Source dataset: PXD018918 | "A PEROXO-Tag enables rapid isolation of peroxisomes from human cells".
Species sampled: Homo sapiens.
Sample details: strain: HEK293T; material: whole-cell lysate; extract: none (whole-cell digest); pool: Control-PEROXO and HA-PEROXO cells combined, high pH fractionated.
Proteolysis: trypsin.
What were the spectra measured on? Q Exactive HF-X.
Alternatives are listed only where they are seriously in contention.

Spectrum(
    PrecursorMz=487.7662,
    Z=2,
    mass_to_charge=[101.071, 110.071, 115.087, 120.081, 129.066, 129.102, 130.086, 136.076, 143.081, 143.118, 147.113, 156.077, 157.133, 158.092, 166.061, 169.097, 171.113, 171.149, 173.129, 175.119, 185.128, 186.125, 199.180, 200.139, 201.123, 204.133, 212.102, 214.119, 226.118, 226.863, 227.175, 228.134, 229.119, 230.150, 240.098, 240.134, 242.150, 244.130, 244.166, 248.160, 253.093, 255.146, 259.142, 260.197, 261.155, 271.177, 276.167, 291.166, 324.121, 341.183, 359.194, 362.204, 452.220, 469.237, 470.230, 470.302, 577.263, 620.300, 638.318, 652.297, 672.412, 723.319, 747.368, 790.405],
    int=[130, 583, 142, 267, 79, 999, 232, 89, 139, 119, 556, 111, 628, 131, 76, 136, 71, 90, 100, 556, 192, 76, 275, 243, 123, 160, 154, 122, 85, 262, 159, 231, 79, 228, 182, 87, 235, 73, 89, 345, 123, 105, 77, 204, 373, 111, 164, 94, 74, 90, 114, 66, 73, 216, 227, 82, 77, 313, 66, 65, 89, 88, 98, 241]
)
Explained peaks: 147.11 = y1, 204.13 = y2, 291.17 = y3, 362.20 = y4, 620.30 = y8, 790.41 = y10, 185.13 = b2, 242.15 = b3, 129.10 = y1-H2O, 130.09 = y1-NH3, 186.13 = y2-H2O, 157.13 = a2, 228.13 = internal GLG
First choice: AIGLGGGSASGK
Match confidence: 99%
PTMs: none
Molecular formula: C40H71N13O15
Theoretical neutral mass: 973.5193 Da
Precursor mass error: -1.4 ppm
Explained intensity: 34%
Bond coverage: 7 of 11
Source protein: Uridine-cytidine kinase-like 1 (UCKL1, Q9NWZ5)
Protein positions: 100-111
Species: Homo sapiens
Neutral mass: 973.518 Da
Peptide ends: one end was not made by the enzyme